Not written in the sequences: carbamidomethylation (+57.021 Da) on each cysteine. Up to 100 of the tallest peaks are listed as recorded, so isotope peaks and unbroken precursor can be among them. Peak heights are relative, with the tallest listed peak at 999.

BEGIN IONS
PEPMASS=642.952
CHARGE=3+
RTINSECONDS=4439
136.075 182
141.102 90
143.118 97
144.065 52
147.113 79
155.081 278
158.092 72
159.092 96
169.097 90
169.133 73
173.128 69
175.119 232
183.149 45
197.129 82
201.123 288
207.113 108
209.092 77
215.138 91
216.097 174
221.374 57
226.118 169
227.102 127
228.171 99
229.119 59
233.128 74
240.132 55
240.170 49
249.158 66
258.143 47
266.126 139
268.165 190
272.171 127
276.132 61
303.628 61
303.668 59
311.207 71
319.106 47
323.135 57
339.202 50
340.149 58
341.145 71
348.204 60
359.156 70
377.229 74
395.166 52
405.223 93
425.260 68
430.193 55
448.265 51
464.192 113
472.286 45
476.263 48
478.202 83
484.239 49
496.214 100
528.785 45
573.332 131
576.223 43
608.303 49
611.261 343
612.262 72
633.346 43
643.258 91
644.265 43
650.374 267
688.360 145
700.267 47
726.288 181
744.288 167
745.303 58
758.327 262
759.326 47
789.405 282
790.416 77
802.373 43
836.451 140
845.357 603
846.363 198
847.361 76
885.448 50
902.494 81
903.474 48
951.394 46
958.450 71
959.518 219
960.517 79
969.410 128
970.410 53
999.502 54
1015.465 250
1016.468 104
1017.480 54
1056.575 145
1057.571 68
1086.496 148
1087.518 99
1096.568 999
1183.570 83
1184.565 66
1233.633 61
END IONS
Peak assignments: 158.09 y1-NH3, 175.12 y1, 226.12 internal PAG, 240.13 internal GLS-H2O, 258.14 internal GLS, 266.13 b2, 339.20 internal PAGL, 341.15 internal QET-H2O, 359.16 internal QET, 395.17 b3, 464.19 y3, 478.20 b4-H2O, 496.21 b4, 611.26 y4, 612.26 y4 isotope, 726.29 b6-H2O, 744.29 b6, 758.33 y5, 759.33 y5 isotope, 845.36 y6, 846.36 y6 isotope, 847.36 y6 2nd isotope, 951.39 b9-H2O, 958.45 y7, 969.41 b9, 970.41 b9 isotope, 1015.47 y8, 1016.47 y8 isotope, 1017.48 y8 2nd isotope, 1086.50 y9, 1183.57 y10, 1184.57 y10 isotope
Rank 1: HQETM(+15.99)TPAGLSFFQ(+0.98)CR
Assignment confidence: very high, 99%
Mods: oxidation on M5 and deamidation on Q14
Formula: C82H123N23O27S2
Bond coverage: 12 of 15
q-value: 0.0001
Taxon: Homo sapiens

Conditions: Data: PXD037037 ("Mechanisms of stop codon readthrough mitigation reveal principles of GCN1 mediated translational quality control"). Species in the dataset: Caenorhabditis elegans and Homo sapiens. The digest was prepared with trypsin. Spectra were recorded on Q Exactive HF using HCD fragmentation.